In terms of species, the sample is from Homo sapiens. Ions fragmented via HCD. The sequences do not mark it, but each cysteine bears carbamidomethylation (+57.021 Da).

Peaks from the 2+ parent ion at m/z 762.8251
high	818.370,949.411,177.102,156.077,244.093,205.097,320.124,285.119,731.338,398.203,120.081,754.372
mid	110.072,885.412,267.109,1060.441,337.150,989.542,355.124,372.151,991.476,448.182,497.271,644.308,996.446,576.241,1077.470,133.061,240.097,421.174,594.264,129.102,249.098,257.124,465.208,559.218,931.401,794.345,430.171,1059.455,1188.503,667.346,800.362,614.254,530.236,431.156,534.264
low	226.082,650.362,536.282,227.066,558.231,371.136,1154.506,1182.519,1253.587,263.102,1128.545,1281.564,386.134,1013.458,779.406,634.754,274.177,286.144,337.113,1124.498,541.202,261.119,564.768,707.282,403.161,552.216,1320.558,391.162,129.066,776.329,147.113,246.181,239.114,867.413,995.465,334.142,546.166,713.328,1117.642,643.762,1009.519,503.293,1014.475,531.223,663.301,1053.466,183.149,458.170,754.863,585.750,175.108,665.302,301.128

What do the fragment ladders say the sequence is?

The uncharged mass of the precursor at m/z 762.8251 (2+) is 1523.636 Da.

y ladder, starting at 19.018 for water plus a proton, read from the C-terminus:
y1 156.077: +137.059 = H
y2 285.119: +129.042 = E
y3 398.203: +113.084 = L/I
y4 497.271: +99.068 = V
y5 644.308: +147.037 = M(+15.99)
y6 731.338: +87.030 = S
y7 818.370: +87.032 = S
y8 949.411: +131.041 = M
y9 1077.470: +128.059 = Q
y11 1320.558: +243.088 = a gap that could be D + Q, or E + N, or G + W
From the last y ion to the intact peptide (MH+): 204.08 = a gap that could be F + G

b series, read from the N-terminus, beginning at a proton (1.007):
b2 205.097: +204.090 = a gap that could be F + G
b3 320.124: +115.027 = D
b4 448.182: +128.058 = Q
b5 576.241: +128.059 = Q
b6 707.282: +131.041 = M

These singly charged ions give only part of the sequence: (204.090 Da)DQQMSSM[+15.9949]VLEH. Any L could be I.

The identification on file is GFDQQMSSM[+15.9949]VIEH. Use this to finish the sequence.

- GF: calculated 204.090, observed 204.090
The peptide's calculated mass is 1523.638 Da.

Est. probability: 99%
Interpreted peaks: imm H = 110.072; imm F = 120.081; y1 = 156.077; a2 = 177.102; b2 = 205.097; internal DQ = 244.093; internal QQ = 257.124; internal FD = 263.102; y2-H2O = 267.109; y2 = 285.119; b3 = 320.124; internal SM[+15.9949]V = 334.142; internal DQQ = 372.151; internal FDQ = 391.162; y3 = 398.203; internal SSM[+15.9949]V = 421.174; b4-H2O = 430.171; b4-NH3 = 431.156; b4 = 448.182; y4 = 497.271; y9-H2O++ = 530.236; b5-H2O = 558.231; b5-NH3 = 559.218; b5 = 576.241; y10-H2O++ = 594.264; y5 = 644.308; b6 = 707.282; y6-H2O = 713.328; y6 = 731.338; y7-CH4SO = 754.372; y7-H2O = 800.362; y7 = 818.370; y8-CH4SO = 885.412; y8-H2O = 931.401; y8 = 949.411; y9-H2O = 1059.455; y9-NH3 = 1060.441; y9 = 1077.470; y10-NH3 = 1188.503; y11 = 1320.558